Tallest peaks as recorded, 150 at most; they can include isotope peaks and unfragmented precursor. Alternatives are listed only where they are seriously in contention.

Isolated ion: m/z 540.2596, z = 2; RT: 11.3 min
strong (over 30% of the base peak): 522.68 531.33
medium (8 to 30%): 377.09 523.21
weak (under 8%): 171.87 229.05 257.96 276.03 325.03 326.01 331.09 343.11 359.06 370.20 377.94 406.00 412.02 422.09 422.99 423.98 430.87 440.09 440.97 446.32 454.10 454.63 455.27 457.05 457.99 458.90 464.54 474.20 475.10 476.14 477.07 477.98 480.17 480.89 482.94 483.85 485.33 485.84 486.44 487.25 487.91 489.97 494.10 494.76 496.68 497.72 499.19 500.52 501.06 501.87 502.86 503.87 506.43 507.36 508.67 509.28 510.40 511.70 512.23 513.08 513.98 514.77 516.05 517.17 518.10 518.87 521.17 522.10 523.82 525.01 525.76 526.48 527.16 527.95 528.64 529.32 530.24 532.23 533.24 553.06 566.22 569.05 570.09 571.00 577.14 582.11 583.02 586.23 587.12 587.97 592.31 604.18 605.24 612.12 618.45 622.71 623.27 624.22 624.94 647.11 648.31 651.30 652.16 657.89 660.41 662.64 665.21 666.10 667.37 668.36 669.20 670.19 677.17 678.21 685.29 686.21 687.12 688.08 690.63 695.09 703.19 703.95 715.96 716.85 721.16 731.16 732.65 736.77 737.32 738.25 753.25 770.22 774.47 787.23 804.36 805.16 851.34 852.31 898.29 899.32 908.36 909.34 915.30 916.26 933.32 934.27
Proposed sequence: GNGNNFVTEK, probability 99%
PTMs: none
Monoisotopic mass: 1078.5043 Da
Matched intensity: 55%
Backbone bonds with an ion: 5 of 9
Source protein: Protein AMBP (AMBP, P02760)
Protein's organism: Homo sapiens
Observed mass: 1078.505 Da
Termini: one end was not made by the enzyme
Assignments:
531.33 → precursor-H2O^2
377.09 → y3
908.36 → y8
686.21 → b7-NH3
623.27 → y5
476.14 → y4
737.32 → y6
703.19 → b7
454.63 → y8^2
909.34 → y8 13C
687.12 → b7-NH3 13C
377.94 → y3 13C
477.07 → y4 13C
624.22 → y5 13C
738.25 → y6 13C

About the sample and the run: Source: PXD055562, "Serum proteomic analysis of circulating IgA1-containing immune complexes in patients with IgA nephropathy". Material from Homo sapiens was analysed. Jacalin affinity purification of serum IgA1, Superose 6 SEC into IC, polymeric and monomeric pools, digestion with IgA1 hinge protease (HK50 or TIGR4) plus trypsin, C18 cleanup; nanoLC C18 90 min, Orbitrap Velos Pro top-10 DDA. Proteins were cut into peptides with trypsin. The mass spectrometer was LTQ Orbitrap Velos. Fragment m/z values are accurate only to about 0.5.